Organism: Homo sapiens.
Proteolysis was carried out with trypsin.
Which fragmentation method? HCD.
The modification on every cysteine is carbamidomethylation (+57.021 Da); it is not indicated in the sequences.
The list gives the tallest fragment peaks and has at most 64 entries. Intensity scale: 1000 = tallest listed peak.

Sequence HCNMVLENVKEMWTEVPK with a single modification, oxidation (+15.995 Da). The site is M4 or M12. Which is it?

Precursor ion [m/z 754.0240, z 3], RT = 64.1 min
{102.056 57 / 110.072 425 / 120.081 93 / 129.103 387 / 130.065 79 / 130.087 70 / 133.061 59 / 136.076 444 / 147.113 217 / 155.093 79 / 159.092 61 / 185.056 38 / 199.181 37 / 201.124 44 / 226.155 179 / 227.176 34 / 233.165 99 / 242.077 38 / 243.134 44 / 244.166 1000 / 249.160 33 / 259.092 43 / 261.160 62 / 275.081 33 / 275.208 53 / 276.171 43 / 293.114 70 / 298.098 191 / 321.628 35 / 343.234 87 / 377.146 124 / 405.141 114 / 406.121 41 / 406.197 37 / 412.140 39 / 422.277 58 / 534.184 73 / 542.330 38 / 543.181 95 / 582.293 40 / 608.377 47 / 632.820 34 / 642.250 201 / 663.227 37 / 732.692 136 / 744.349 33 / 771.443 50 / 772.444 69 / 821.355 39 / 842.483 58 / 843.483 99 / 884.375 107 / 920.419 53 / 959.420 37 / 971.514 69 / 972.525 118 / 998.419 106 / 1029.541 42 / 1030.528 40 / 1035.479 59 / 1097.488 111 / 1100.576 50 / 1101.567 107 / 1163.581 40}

Modification at M12 explains b(5) at 642.250, b(7) at 884.375 and b(9) at 1097.488; modification at M4 does not. M12 is the site: HCNMVLENVKEM(+15.99)WTEVPK.

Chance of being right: 0.99
Marked peaks: 244.17 y(2), 110.07 immonium H, 129.10 y(1)-H2O, 147.11 y(1), 642.25 b(5), 298.10 b(2), 226.16 y(2)-H2O, 732.69 precursor-CH4SO 3+, 1097.49 b(9), 884.38 b(7), 998.42 b(8), 543.18 b(4), 343.23 y(3), 130.09 y(1)-NH3, 159.09 immonium W, 1035.48 y(8), 102.06 immonium E, 243.13 internal LE, 406.12 internal CNM, 582.29 y(9) 2+, 1163.58 y(9), 412.14 b(3), 959.42 b(15) 2+, 321.63 b(5) 2+, 275.08 internal CN